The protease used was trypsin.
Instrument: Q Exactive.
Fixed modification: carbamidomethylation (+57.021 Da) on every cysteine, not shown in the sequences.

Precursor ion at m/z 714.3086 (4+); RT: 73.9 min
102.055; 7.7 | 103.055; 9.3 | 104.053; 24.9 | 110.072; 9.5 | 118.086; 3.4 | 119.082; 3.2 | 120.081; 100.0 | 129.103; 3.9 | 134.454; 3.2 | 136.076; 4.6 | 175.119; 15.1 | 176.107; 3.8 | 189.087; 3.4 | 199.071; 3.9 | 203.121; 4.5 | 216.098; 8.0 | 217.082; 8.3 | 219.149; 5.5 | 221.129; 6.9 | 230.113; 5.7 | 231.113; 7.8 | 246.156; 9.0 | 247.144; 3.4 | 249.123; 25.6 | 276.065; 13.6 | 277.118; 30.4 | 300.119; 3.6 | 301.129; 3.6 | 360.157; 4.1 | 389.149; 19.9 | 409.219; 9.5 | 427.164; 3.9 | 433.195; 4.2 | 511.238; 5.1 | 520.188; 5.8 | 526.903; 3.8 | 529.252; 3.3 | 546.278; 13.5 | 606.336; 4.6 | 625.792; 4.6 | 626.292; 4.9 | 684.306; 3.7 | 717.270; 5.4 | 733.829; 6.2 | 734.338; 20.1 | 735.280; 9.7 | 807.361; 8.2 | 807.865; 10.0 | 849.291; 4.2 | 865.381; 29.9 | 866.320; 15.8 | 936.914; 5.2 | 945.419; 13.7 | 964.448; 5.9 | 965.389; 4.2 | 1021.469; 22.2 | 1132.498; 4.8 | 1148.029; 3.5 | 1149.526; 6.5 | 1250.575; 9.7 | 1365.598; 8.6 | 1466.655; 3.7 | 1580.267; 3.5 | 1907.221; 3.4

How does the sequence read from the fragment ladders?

The precursor's neutral mass is 2853.205 Da, given m/z 714.3086 and charge 4+.

y series, read from the C-terminus, starting from water plus a proton (19.018):
y1 175.119: +156.101 = R
y2 246.156: +71.037 = A
y3 409.219: +163.063 = Y
y4 546.278: +137.059 = H
y6 734.338: +188.060 = a mass that would fit G + M, or S + T
y7 865.381: +131.043 = M
y8 964.448: +99.067 = V
y9 1021.469: +57.021 = G
y10 1149.526: +128.057 = Q
y11 1250.575: +101.049 = T
y12 1365.598: +115.023 = D
y13 1466.655: +101.057 = T
MH+ exceeds the last y ion by 1387.56, corresponding to an unresolved gap

b series read N-terminus first; origin at a proton (1.007):
b2 276.065: +275.058 = a mass that would fit C(+57.02) + D
b3 389.149: +113.084 = L/I
b4 520.188: +131.039 = M
b6 735.280: +215.092 = a mass that would fit N + T, or Q + S
b7 866.320: +131.040 = M
b8 965.389: +99.069 = V

From b 965.389, y 1466.655 and the neutral mass: 423.18 = an unresolved gap

Combined: [gap 275.058]LM[gap 215.092]MV[gap 423.18]TDTQGVM[gap 188.060]HYAR. These steps give only the mass of each gap. L = Leu or Ile.

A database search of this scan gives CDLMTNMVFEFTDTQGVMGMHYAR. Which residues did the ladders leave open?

275.058 Da is C(+57.02)D, whose residues add up to 275.058.
215.092 Da is TN, whose residues add up to 215.091.
423.18 Da is FEF, whose residues add up to 423.179.
188.060 Da is GM, whose residues add up to 188.062.
The peptide's calculated mass is 2853.205 Da.

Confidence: 99%
Assigned peaks: 120.081 imm F | 277.118 int FE | 865.381 y(7) | 249.123 int FT | 104.053 imm M | 1021.469 y(9) | 734.338 y(6) | 389.149 b(3) | 866.320 b(7) | 175.119 y(1) | 945.419 y(16)++ | 276.065 b(2) | 546.278 y(4) | 807.865 y(14)++ isotope | 735.280 b(6) | 1250.575 y(11) | 110.072 imm H | 409.219 y(3) | 246.156 y(2) | 1365.598 y(12) | 217.082 int TD | 807.361 y(14)++ | 216.098 int TN | 231.113 int FT-H2O | 102.055 imm E | 221.129 int FT-CO | 1149.526 y(10) | 733.829 y(13)++ | 964.448 y(8) | 520.188 b(4) | 230.113 int TQ | 219.149 int VF-CO | 717.270 b(6)-H2O | 936.914 y(16)-NH3++ | 511.238 y(9)++ | 626.292 y(11)++ isotope | 1132.498 y(10)-NH3 | 625.792 y(11)++ | 136.076 imm Y | 965.389 b(8) | 433.195 y(7)++ | 849.291 b(7)-NH3 | 360.157 int DLM | 199.071 int TD-H2O | 1466.655 y(13) | 301.129 int HY | 189.087 int TD-CO | 247.144 int VF | 529.252 y(4)-NH3